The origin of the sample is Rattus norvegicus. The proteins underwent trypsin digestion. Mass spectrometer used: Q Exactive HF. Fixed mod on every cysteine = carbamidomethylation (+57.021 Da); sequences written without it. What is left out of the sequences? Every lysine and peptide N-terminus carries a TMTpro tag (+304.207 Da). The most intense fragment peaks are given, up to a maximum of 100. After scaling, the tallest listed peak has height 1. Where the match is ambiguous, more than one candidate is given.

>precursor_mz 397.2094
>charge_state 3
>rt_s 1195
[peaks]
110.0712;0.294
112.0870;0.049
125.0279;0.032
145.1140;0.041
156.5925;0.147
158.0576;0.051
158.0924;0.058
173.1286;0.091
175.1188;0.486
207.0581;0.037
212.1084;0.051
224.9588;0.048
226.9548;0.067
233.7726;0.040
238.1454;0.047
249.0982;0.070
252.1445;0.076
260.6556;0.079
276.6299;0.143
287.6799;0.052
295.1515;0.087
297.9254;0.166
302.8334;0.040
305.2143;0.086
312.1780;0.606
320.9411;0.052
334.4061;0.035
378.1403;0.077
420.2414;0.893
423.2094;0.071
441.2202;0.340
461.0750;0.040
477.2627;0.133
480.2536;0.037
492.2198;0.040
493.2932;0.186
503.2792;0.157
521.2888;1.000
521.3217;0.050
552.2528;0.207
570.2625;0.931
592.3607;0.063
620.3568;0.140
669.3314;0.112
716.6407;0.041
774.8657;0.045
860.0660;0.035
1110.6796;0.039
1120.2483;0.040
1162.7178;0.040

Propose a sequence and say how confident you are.
DTVEEHR, firm

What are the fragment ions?
110.0712 is immonium H, 112.0870 is immonium R-NH3, 156.5925 is y2 2+, 158.0924 is y1-NH3, 175.1188 is y1, 212.1084 is y3-H2O 2+, 276.6299 is y4-H2O 2+, 295.1515 is y2-NH3, 305.2143 is intact tag, 312.1780 is y2, 420.2414 is b1, 423.2094 is y3-H2O, 441.2202 is y3, 493.2932 is a2, 503.2792 is b2-H2O, 521.2888 is b2, 552.2528 is y4-H2O, 570.2625 is y4, 592.3607 is a3, 620.3568 is b3, 669.3314 is y5

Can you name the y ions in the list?
y1, y2, y3, y4 and y5.

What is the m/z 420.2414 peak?
At m/z 420.2414: b1, corresponding to the first residue (D), charge 1+.